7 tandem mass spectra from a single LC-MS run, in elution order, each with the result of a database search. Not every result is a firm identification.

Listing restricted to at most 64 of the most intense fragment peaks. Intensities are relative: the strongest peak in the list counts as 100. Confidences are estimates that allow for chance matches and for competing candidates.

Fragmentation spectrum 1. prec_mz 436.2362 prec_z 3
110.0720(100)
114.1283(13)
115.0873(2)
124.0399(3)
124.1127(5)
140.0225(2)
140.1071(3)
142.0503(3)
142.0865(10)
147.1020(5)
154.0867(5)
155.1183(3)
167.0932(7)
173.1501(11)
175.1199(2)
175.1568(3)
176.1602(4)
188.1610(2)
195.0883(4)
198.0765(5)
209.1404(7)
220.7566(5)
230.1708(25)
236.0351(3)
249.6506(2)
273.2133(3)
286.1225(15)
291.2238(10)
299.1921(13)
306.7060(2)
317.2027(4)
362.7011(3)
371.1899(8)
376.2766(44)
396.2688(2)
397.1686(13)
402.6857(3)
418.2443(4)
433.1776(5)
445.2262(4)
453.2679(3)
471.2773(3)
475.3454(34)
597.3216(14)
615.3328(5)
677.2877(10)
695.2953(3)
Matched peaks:
* 376.2766 = y1 +K(tmt)
* 475.3454 = y2 +V
* 306.7060 = y3++ +H
* 397.1686 = b1 +(tmt)-S(ph)
* 695.2953 = b5
* 453.2679 = b3-H3PO4
* 597.3216 = b5-H3PO4
* 677.2877 = b5-H2O
* 167.0932 = GH-CO internal
* 195.0883 = GH internal
* 110.0720 = imm. H
* 230.1708 = whole tag
Peptide candidates: {"(tmt)-S(ph)PGSGHVK(tmt)": "probable", "(tmt)-SPGS(ph)GHVK(tmt)": "outside chance"}
Positional isomers that this scan does not fully resolve.
Precursor neutral mass: 1305.687 Da

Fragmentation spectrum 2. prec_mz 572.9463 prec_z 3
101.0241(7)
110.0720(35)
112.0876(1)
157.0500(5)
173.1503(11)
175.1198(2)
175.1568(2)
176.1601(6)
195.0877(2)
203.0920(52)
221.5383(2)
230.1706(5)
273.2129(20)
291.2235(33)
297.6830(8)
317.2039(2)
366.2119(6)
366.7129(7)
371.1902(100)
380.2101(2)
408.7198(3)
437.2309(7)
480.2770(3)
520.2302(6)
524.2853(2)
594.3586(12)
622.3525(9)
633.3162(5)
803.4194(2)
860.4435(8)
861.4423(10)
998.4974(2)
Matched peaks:
* 175.1198 = y1 +R
* 520.2302 = y5
* 633.3162 = y6 +L
* 803.4194 = y8 +GL
* 860.4435 = y9 +G
* 317.2039 = b1 +(tmt)-S
* 622.3525 = b4-H3PO4
* 380.2101 = b5-H3PO4++
* 408.7198 = b6-H3PO4++
* 437.2309 = b7-H3PO4++
* 110.0720 = imm. H
* 112.0876 = imm. R-NH3
* 230.1706 = whole tag
Peptide candidates: {"(tmt)-SHS(ph)VHGGLLGAGC(cam)R": "probable"}
Protein match: Leucine-rich repeat and fibronectin type-III domain-containing protein 4 (Lrfn4, Q80XU8)
Precursor neutral mass: 1715.817 Da

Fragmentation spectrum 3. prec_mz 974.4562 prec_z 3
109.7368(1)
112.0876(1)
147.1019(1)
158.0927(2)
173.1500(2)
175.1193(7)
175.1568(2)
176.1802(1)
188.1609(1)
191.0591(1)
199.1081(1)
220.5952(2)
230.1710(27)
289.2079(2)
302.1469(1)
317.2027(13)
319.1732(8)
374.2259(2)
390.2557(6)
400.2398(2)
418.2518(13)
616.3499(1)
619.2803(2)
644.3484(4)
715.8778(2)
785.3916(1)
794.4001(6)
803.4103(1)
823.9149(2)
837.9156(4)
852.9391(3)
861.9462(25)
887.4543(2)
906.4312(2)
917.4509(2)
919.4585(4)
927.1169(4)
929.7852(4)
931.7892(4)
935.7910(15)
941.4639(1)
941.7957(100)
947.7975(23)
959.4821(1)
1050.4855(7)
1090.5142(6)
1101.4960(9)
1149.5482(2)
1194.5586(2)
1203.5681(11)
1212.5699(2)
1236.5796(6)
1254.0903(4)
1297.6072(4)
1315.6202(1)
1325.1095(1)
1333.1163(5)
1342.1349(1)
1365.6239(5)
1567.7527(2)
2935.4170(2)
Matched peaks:
* 175.1193 = y1 +R
* 319.1732 = y3 +GS
* 619.2803 = y6 +GNE
* 906.4312 = y9 +SSL
* 1050.4855 = y11 +GS
* 1149.5482 = y12 +V
* 1236.5796 = y13 +S
* 1365.6239 = y14 +E
* 861.9462 = y15++ +K(tmt)
* 919.4585 = y16++ +D
* 317.2027 = b1 +(tmt)-S
* 418.2518 = b2 +T
* 644.3484 = b4 +PE
* 917.4509 = b7 +SGE
* 158.0927 = y1-NH3
* 302.1469 = y3-NH3
* 852.9391 = y15-H2O++
* 1090.5142 = y20-H3PO4++
* 1203.5681 = y22-H3PO4++
* 1254.0903 = y23-H3PO4++
* 400.2398 = b2-H2O
* 1101.4960 = b9-H3PO4
* 794.4001 = b11-H3PO4++
* 837.9156 = b12-H3PO4++
* 887.4543 = b13-H3PO4++
* 959.4821 = b15-H3PO4++
* 289.2079 = a1
* 390.2557 = a2
* 616.3499 = a4
* 941.7957 = precursor-H3PO4+++
* 199.1081 = TP internal
* 112.0876 = imm. R-NH3
* 230.1710 = whole tag
Peptide candidates: {"(tmt)-STPESGES(ph)DK(tmt)ESVGSSSLGNEGSR": "probable", "(tmt)-STPES(ph)GESDK(tmt)ESVGSSSLGNEGSR": "outside chance"}
Positional isomers that this scan does not fully resolve.
Protein match: OTU domain-containing protein 7B (Otud7b, B2RUR8)
Precursor neutral mass: 2920.347 Da

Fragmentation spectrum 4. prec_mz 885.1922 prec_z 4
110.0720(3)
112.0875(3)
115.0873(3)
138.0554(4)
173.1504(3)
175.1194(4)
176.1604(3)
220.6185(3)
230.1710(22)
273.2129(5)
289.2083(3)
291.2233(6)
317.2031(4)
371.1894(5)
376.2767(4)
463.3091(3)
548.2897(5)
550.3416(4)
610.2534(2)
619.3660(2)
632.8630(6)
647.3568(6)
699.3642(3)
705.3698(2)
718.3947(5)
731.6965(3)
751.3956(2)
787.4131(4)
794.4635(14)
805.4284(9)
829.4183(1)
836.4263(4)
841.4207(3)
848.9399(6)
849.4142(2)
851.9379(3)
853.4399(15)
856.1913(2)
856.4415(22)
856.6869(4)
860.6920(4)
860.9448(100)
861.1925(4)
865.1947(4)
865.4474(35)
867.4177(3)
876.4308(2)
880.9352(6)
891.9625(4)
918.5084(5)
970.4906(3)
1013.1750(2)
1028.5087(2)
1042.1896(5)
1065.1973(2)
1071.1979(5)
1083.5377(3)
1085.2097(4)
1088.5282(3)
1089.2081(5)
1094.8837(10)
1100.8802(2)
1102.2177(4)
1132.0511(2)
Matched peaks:
* 376.2767 = y1 +K(tmt)
* 463.3091 = y2 +S
* 550.3416 = y3 +S
* 794.4635 = y5 +PF
* 632.8630 = y9++
* 891.9625 = y14++
* 731.6965 = y17+++ +RSS(ph)
* 317.2031 = b1 +(tmt)-S
* 548.2897 = b4 +SGS
* 647.3568 = b5 +V
* 718.3947 = b6 +A
* 805.4284 = b7 +S
* 918.5084 = b8 +L
* 751.3956 = b13++
* 787.4131 = b7-H2O
* 829.4183 = b15-H3PO4++
* 1088.5282 = b20-H3PO4++
* 289.2083 = a1
* 619.3660 = a5
* 860.6920 = precursor-H3PO4++++
* 880.9352 = precursor-NH3++++
* 112.0875 = imm. R-NH3
* 230.1710 = whole tag
Peptide candidates: {"(tmt)-SSGSVASLPQSDRSS(ph)SSSQESLNRPFSSK(tmt)": "uncertain", "(tmt)-SSGSVASLPQSDRS(ph)SSSSQESLNRPFSSK(tmt)": "outside chance", "(tmt)-SSGSVASLPQS(ph)DRSSSSSQESLNRPFSSK(tmt)": "outside chance"}
Positional isomers that this scan does not fully resolve.
Protein match: CLIP-associating protein 2 (Clasp2, Q8BRT1)
Precursor neutral mass: 3536.740 Da

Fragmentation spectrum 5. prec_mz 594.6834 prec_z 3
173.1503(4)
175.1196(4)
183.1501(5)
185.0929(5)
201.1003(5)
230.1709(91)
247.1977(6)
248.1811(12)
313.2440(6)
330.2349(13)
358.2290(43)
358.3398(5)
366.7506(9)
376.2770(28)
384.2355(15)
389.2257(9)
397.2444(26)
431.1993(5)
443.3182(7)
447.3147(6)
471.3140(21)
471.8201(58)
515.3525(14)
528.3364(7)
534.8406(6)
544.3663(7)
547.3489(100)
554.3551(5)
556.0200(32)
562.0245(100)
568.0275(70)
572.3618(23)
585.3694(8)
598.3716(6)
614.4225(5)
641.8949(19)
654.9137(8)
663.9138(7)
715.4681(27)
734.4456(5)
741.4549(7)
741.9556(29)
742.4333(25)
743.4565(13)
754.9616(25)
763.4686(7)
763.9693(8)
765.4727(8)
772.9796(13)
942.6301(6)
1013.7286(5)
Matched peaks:
* 376.2770 = y1 +K(tmt)
* 366.7506 = y4++ +TVR
* 942.6301 = y6 +PI
* 471.8201 = y6++
* 358.2290 = b1 +(tmt)-Q
* 471.3140 = b2 +I
* 572.3618 = b3 +T
* 515.3525 = y2-NH3
* 614.4225 = y3-NH3
* 715.4681 = y4-NH3
* 663.9138 = y10-H3PO4++
* 554.3551 = b3-H2O
* 742.4333 = b5-H3PO4
* 330.2349 = a1
* 443.3182 = a2
* 544.3663 = a3
* 562.0245 = precursor-H3PO4+++
* 230.1709 = whole tag
Peptide candidates: {"(tmt)-QITTS(ph)PITVRK(tmt)": "probable", "(tmt)-QITT(ph)SPITVRK(tmt)": "outside chance"}
Positional isomers that this scan does not fully resolve.
Protein match: Serine/threonine-protein kinase LATS1 (Lats1, Q8BYR2)
Precursor neutral mass: 1781.028 Da

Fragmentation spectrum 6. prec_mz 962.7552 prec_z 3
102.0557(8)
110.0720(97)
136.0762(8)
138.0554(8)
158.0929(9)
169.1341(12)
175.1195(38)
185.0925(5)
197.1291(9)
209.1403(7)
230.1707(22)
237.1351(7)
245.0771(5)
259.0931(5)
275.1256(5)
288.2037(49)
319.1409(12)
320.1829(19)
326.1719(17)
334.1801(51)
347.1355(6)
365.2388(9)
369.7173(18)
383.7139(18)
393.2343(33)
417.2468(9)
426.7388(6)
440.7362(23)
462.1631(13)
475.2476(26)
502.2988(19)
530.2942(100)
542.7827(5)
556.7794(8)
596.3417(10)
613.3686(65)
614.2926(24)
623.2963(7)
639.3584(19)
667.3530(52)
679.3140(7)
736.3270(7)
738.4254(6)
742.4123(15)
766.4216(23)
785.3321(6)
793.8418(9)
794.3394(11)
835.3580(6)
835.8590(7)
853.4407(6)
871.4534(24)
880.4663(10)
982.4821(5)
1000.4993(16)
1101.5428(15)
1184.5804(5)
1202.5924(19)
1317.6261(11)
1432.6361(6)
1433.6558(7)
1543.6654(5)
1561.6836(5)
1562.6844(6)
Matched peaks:
* 175.1195 = y1 +R
* 288.2037 = y2 +I
* 417.2468 = y3 +E
* 613.3686 = y5 +PV
* 742.4123 = y6 +E
* 871.4534 = y7 +E
* 1000.4993 = y8 +E
* 1101.5428 = y9 +T
* 1202.5924 = y10 +T
* 1317.6261 = y11 +D
* 1432.6361 = y12 +D
* 1561.6836 = y13 +E
* 393.2343 = b1 +(tmt)-Y
* 530.2942 = b2 +H
* 667.3530 = b3 +H
* 334.1801 = b3++
* 766.4216 = b4 +V
* 383.7139 = b4++
* 880.4663 = b5 +N
* 440.7362 = b5++
* 158.0929 = y1-NH3
* 596.3417 = y5-NH3
* 853.4407 = y7-H2O
* 982.4821 = y8-H2O
* 1184.5804 = y10-H2O
* 475.2476 = b6-H3PO4++
* 556.7794 = b7-H3PO4++
* 614.2926 = b8-H3PO4++
* 736.3270 = b10-H3PO4++
* 793.8418 = b11-H3PO4++
* 365.2388 = a1
* 502.2988 = a2
* 639.3584 = a3
* 738.4254 = a4
* 169.1341 = PV-CO internal
* 197.1291 = PV internal
* 209.1403 = HV-CO internal
* 237.1351 = HV internal
* 245.0771 = DE internal
* 259.0931 = EE internal
* 275.1256 = HH internal
* 326.1719 = EPV internal
* 102.0557 = imm. E
* 110.0720 = imm. H
* 136.0762 = imm. Y
* 230.1707 = whole tag
* 794.3394 = b11-H3PO4++ iso1
* 1562.6844 = y13 iso1
Peptide candidates: {"(tmt)-YHHVNS(ph)YDEDDTTEEEPVEIR": "secure"}
Protein match: Microtubule-associated serine/threonine-protein kinase 1 (Mast1, Q9R1L5)
Precursor neutral mass: 2885.244 Da

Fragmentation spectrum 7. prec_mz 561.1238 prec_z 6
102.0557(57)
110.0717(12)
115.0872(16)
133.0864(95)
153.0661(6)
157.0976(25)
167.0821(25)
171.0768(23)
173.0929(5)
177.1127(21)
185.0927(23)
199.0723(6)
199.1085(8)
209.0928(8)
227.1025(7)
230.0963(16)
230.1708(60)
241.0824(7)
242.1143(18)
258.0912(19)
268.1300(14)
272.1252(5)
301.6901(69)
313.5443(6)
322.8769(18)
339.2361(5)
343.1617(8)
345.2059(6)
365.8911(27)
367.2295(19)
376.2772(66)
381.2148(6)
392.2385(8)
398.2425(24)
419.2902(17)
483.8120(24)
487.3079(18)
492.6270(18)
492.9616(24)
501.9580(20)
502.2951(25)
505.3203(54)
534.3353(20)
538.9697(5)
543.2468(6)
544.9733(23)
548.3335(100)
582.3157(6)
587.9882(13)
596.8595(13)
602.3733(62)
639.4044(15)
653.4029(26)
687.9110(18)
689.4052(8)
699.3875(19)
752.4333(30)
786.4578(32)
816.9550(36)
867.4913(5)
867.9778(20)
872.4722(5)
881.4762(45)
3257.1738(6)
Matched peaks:
* 376.2772 = y1 +K(tmt)
* 505.3203 = y2 +E
* 602.3733 = y3 +P
* 301.6901 = y3++
* 689.4052 = y4 +S
* 345.2059 = y4++
* 786.4578 = y5 +P
* 367.2295 = b1 +(tmt)-H
* 419.2902 = b3++ +IK(tmt)
* 483.8120 = b4++ +E
* 322.8769 = b4+++
* 548.3335 = b5++ +E
* 365.8911 = b5+++
* 596.8595 = b6++ +P
* 398.2425 = b6+++
* 653.4029 = b7++ +L
* 487.3079 = y2-H2O
* 687.9110 = b8-H3PO4++
* 752.4333 = b9-H3PO4++
* 816.9550 = b10-H3PO4++
* 881.4762 = b11-H3PO4++
* 339.2361 = a1
* 157.0976 = PS-CO internal
* 167.0821 = PS-H2O internal
* 173.0929 = TA internal
* 185.0927 = PS internal
* 199.1085 = EP-CO internal
* 209.0928 = EP-H2O internal
* 227.1025 = EP internal
* 230.0963 = PC(cam)-CO internal
* 258.0912 = PC(cam) internal
* 381.2148 = VPSP internal
* 102.0557 = imm. E
* 110.0717 = imm. H
* 230.1708 = whole tag
Peptide candidates: {"(tmt)-HIK(tmt)EEPLS(ph)EEEPC(cam)TSTAVPSPEK(tmt)": "secure"}
Protein match: Nucleolar protein 58 (Nop58, Q6DFW4)
Precursor neutral mass: 3360.699 Da

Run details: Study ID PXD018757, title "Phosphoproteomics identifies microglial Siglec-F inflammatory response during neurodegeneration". The sample was taken from Mus musculus. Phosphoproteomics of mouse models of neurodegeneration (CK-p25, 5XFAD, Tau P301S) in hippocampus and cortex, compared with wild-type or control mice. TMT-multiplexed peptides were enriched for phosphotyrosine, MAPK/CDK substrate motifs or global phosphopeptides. Recorded for this sample: method: TMT labelled, phosphopeptide enrichment, LC-MS/MS. Cleaved with trypsin. The peptide ions were fragmented by HCD.